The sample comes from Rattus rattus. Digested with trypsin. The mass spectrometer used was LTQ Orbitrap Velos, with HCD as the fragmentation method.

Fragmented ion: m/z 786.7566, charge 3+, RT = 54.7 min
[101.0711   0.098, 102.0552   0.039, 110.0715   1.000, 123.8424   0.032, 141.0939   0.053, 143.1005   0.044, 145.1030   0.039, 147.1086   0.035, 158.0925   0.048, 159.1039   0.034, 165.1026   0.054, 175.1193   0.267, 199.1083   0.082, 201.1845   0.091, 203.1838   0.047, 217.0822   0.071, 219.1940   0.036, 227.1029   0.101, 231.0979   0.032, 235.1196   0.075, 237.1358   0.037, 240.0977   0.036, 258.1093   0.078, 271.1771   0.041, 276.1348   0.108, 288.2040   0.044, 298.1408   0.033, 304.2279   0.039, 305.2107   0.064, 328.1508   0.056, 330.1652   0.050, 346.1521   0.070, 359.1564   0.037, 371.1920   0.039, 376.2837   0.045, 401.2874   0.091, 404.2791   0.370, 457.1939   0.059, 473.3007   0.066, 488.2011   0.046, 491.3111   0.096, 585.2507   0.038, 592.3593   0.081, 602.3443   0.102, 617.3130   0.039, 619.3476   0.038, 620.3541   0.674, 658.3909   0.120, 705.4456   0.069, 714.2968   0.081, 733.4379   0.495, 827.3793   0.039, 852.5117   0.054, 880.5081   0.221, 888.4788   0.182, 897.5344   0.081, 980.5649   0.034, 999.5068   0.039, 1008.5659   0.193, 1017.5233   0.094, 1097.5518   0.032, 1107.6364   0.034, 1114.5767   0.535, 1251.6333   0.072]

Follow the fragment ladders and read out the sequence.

The precursor m/z of 786.7566 at charge 3+ translates to a neutral mass of 2357.248 Da.

The y ladder begins at 19.018 (water plus a proton) and is read from the C-terminus:
y1 175.1193: +156.1015 = R
y2 288.2040: +113.0847 = L/I
y3 401.2874: +113.0834 = L/I
y5 658.3909: +257.1035 = perhaps A + W, or E + Q (order unknown)
y7 888.4788: +230.0879 = perhaps E + T (order unknown)
y8 1017.5233: +129.0445 = E
y9 1114.5767: +97.0534 = P
y10 1251.6333: +137.0566 = H
The last y ion falls 1106.62 short of MH+, which corresponds to a gap of unknown composition

Reading from the N-terminal end, the b series starts at a proton (1.007):
b1 404.2791: +403.2718 = V with the terminal +304.21
b2 491.3111: +87.0320 = S
b3 620.3541: +129.0430 = E
b4 733.4379: +113.0838 = L/I
b5 880.5081: +147.0702 = F
b6 1008.5659: +128.0578 = Q
b7 1107.6364: +99.0705 = V

Reading, N- to C-terminus: [iTRAQ8plex]-VSELFQVHPE{230.0879}{257.1035}LLR (unresolved stretches are given as masses). Mass does not tell L from I, so L stands for either.

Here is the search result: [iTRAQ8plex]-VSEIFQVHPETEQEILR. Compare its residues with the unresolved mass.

TE weighs 230.090, for the gap of 230.0879.
QE weighs 257.101, for the gap of 257.1035.
Whole peptide: calculated 2357.253 Da, measured 2357.248.

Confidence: very high, 99%
Peaks accounted for:
110.0715,immonium H
620.3541,b3
1114.5767,y9
733.4379,b4
404.2791,b1
175.1193,y1
880.5081,b5
1008.5659,b6
888.4788,y7
658.3909,y5
276.1348,internal FQ
602.3443,b3-H2O
227.1029,internal PE
101.0711,immonium Q
491.3111,b2
1017.5233,y8
401.2874,y3
199.1083,internal PE-CO
714.2968,internal PETEQE
592.3593,a3
258.1093,internal EQ
235.1196,internal HP
1251.6333,y10
217.0822,internal SE
705.4456,a4
473.3007,b2-H2O
305.2107,whole tag
457.1939,internal PETE
328.1508,internal PET
852.5117,a5
330.1652,internal SEI
158.0925,y1-NH3
488.2011,internal ETEQ
376.2837,a1
288.2040,y2
271.1771,y2-NH3
617.3130,y10-H2O 2+
102.0552,immonium E
371.1920,internal QEI
999.5068,y8-H2O
585.2507,internal PETEQ
359.1564,internal TEQ
237.1358,internal VH
240.0977,internal EQ-H2O
980.5649,a6
1107.6364,b7
1097.5518,y9-NH3
231.0979,internal ET